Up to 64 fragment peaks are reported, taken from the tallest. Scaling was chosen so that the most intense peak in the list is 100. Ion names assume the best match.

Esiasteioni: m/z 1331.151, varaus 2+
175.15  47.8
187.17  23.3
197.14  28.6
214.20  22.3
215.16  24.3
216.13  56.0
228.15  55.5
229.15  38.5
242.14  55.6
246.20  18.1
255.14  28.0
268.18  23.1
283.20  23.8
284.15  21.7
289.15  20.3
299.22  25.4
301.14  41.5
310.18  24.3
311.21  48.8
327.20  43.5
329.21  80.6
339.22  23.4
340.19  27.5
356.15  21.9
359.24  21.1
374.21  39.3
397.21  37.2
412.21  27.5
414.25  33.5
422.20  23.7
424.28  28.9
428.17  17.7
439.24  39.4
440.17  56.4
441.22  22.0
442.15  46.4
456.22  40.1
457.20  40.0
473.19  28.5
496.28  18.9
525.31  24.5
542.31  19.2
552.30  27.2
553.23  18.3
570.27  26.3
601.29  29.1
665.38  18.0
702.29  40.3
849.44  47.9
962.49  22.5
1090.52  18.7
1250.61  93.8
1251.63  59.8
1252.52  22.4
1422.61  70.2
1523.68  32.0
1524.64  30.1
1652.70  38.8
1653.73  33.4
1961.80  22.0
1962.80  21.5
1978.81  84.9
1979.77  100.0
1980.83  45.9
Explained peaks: 175.15 is y1 | 246.20 is y2 | 359.24 is y3 | 473.19 is y4 | 601.29 is y5 | 702.29 is y6 | 849.44 is y7 | 962.49 is y8 | 1090.52 is y9 | 1250.61 is y10 | 1422.61 is y12 | 1523.68 is y13 | 1652.70 is y14 | 1978.81 is y17 | 215.16 is b2 | 329.21 is b4 | 442.15 is b5 | 570.27 is b6 | 228.15 is y2-H2O | 456.22 is y4-NH3 | 1961.80 is y17-NH3 | 197.14 is b2-H2O | 311.21 is b4-H2O | 424.28 is b5-H2O | 552.30 is b6-H2O | 665.38 is b7-H2O | 187.17 is a2 | 301.14 is a4 | 414.25 is a5 | 542.31 is a6 | 1251.63 is y10 isotope | 1524.64 is y13 isotope | 1653.73 is y14 isotope | 1962.80 is y17-NH3 isotope | 1979.77 is y17 isotope
Possible peptides:
  LTGGLQLPNDETGDC(cam)QLFTQNLAR: almost certain, 99%
Modified residues: carbamidomethylation on C15 | Molecular formula: C112H181N33O40S | Calculated monoisotopic mass: 2660.2864 Da | Explained intensity: 61% | Bonds covered: 18 of 23 | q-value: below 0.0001 | Protein's organism: Escherichia coli

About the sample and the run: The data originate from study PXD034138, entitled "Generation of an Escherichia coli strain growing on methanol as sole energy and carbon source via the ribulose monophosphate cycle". The sample was prepared from Escherichia coli. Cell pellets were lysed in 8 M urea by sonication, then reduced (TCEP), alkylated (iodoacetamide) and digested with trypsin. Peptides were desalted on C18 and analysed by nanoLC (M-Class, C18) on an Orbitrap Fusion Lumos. Conditions of this sample: material: cells. The digesting enzyme was trypsin. The instrument used was Orbitrap Fusion Lumos. Expect fragment mass errors of up to 0.5 m/z.